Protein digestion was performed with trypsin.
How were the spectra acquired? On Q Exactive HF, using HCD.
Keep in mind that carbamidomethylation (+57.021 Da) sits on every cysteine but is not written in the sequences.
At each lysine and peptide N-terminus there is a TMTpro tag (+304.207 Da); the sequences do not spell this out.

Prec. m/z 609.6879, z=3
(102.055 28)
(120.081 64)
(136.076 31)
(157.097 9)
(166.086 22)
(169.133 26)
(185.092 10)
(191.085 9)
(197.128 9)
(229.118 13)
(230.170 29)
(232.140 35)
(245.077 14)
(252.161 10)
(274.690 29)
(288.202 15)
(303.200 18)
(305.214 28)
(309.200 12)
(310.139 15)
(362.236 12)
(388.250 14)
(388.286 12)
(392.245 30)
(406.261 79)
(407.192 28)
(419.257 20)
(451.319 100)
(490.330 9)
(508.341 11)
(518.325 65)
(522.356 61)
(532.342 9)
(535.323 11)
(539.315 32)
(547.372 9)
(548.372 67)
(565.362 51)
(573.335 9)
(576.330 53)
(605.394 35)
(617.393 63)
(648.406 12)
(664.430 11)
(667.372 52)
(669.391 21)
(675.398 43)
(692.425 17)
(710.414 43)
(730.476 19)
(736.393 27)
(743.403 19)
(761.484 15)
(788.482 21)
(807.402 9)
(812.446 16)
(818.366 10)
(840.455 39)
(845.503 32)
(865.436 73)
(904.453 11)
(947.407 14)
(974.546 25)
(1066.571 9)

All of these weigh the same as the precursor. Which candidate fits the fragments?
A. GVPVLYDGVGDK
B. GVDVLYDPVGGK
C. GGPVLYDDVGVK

The answer is GVDVLYDPVGGK, option B. Tally of matched b and y ions: 2 for A, 10 for B and 3 for C.

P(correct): 0.99
Marked peaks:
Y immonium	136.076
tag ion	305.214
b1	362.236
y1	451.319
y2-18	490.330
y2	508.341
y3	565.362
b3	576.330
y4	664.430
b4	675.398
y5	761.484
b5	788.482
b7	1066.571
Likely interfering peptide: TPPPDLPSM(ox)LLDGR, charge 3, m/z 610.33; its peaks: y2 232.140, y5 573.335, y7 807.402, b5 812.446, y8 904.453